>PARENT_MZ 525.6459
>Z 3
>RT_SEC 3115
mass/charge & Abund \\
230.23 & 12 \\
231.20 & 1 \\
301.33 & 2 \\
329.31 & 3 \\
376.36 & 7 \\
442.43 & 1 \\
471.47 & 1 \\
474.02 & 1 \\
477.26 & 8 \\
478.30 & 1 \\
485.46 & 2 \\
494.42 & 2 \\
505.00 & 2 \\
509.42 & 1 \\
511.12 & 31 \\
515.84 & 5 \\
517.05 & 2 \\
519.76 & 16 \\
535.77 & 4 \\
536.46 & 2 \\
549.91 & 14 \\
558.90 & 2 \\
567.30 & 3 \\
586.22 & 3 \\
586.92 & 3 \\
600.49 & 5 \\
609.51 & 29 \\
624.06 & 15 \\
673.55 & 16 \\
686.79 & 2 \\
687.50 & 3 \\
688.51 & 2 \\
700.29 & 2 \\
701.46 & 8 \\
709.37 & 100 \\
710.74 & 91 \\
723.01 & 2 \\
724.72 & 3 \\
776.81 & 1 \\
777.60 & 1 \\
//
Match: [+229.1629]-VLTSGIFETK[+229.1629] with a sodium ion in place of a proton (+21.982 Da) (unlocalised)
Match probability: 0.35
Neutral mass: 1573.916 Da
What each peak is:
329.31  b1
376.36  y1
477.26  y2
478.30  y2 M+1
519.76  precursor-H2O+++
549.91  b8++
567.30  y8++
600.49  b9++
624.06  y9++
687.50  b5

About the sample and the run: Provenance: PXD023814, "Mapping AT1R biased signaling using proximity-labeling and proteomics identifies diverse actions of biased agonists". Sample source (organism): Homo sapiens. Sample conditions: material: cells (streptavidin-enriched proximity-labeled proteins); genotype: doxycycline-inducible AT1R-APEX overexpression; extract: biotin-streptavidin enrichment; method: TMT multiplexed labeling, Orbitrap. The digesting enzyme was trypsin. Fragmented using CID. Low-resolution MS/MS; allow 0.5 m/z on fragment masses.